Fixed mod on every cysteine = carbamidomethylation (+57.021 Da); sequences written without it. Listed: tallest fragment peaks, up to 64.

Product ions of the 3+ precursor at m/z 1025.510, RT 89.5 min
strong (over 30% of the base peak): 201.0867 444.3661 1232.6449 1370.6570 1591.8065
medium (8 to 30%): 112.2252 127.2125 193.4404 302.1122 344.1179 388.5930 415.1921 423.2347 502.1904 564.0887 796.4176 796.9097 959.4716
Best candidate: AEINNDVAEWDLIPFDPQKLVEDFTR
Estimated confidence: weak
Ion assignments: 1591.81 = y13+, 201.09 = b2+, 796.42 = y13++, 502.19 = internal AEWD, 302.11 = internal WD, 423.23 = y3+, 344.12 = internal NND

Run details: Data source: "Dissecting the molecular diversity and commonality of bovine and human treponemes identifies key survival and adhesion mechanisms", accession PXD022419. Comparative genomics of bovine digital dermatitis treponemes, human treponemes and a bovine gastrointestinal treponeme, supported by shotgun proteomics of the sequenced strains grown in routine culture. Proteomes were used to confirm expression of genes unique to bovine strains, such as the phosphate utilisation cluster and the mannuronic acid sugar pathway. Experimental condition: material: cell pellet. Digestion enzyme: trypsin. Source instrument: Q Exactive.